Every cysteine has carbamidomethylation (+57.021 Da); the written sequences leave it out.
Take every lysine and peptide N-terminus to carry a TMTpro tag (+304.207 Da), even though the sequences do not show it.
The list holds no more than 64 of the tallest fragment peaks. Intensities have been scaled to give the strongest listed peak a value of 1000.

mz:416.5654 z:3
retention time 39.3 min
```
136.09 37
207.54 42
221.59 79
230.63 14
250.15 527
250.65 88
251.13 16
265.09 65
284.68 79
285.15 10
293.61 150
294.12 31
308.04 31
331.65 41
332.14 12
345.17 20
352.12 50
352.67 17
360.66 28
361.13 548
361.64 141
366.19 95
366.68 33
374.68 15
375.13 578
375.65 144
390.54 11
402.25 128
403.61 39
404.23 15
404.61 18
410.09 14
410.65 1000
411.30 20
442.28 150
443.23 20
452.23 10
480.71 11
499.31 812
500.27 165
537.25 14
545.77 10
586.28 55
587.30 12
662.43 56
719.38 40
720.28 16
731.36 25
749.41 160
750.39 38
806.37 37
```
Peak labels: y3 (345.17), y4 (402.25), y5 (499.31), y5++ (250.15), y6 (662.43), y6++ (331.65), y7 (719.38), y7++ (360.66), y8 (806.37), y8++ (403.61), b1 (442.28), b1++ (221.59), b2++ (265.09), b3 (586.28), b3++ (293.61), b4 (749.41), b4++ (375.13), b4-H2O (731.36), b4-H2O++ (366.19), p-H2O+++ (410.65), imm. Y (136.09), b1 M+1 (443.23), y5 M+1 (500.27), b3 M+1 (587.30), y7 M+1 (720.28), b4 M+1 (750.39)
Plausible peptides:
1) HSGYPGGLR [almost certain, 99%]
PTMs: only the fixed ones; Mass error: +0.0 ppm; Matched intensity: 76%; Bonds covered: 6 of 8; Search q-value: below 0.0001; Protein: Large ribosomal subunit protein uL13 (rplM, A0A291QEI3); Residues: 77-85; Species: Streptomyces formicae; Observed mass: 1246.674 Da; Order not shown by the fragments: G7-R9

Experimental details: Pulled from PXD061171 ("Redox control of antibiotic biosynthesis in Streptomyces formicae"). Taxonomy: Streptomyces formicae. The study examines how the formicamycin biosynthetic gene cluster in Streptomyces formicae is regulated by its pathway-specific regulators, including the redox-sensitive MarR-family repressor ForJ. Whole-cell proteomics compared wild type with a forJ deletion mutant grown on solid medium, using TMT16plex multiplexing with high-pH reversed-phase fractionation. Sample details: material: whole-cell biomass; medium: SFM agar; time: 5 days growth. The digesting enzyme was trypsin. Instrument = Orbitrap Eclipse; fragmentation = CID. Expect fragment mass errors of up to 0.5 m/z.